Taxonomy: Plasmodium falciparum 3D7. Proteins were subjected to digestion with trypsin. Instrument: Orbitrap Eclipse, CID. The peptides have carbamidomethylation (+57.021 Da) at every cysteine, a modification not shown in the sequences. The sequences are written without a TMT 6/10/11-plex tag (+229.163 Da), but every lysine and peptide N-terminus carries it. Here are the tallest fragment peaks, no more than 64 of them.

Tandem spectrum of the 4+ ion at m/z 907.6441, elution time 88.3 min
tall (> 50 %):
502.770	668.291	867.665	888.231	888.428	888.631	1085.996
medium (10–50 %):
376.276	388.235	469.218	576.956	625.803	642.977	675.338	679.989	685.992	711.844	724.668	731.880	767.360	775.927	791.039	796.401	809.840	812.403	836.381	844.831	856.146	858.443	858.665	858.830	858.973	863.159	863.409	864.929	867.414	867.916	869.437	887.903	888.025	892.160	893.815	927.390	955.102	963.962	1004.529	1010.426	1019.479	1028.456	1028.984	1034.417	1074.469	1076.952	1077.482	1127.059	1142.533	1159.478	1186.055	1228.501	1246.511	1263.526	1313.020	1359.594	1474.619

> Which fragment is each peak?
376.276 (y1) | 388.235 (y4^2) | 1004.529 (y6) | 502.770 (y6^2) | 625.803 (y8^2) | 675.338 (y9^2) | 731.880 (y10^2) | 796.401 (y11^2) | 864.929 (y12^2) | 576.956 (y12^3) | 1077.482 (y15^2) | 668.291 (b3) | 767.360 (b4) | 927.390 (b5) | 1159.478 (b7) | 1246.511 (b8) | 1359.594 (b9) | 1474.619 (b10) | 963.962 (y14-H3PO4^2) | 1085.996 (y16-H3PO4^2) | 1142.533 (y17-H3PO4^2) | 1186.055 (y18-H3PO4^2) | 1010.426 (b6-H2O) | 1228.501 (b8-H2O) | 1034.417 (b15-H3PO4^2) | 1263.526 (b19-H3PO4^2)

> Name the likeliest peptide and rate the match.
CYDVCTMSLDES(ph)EHEIVMDNDNERK
Estimated probability: 99%
Alternative assignments: none

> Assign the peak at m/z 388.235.
The annotation at m/z 388.235 is y4^2, which stands for the last 4 residues (NERK), charge 2+.

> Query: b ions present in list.
b3, b4, b5, b7, b8, b9 and b10.

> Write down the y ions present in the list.
y1, y4, y6, y8, y9, y10, y11, y12 and y15.

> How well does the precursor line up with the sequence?
By calculation the m/z is 907.6433, which means an error of +0.9 ppm.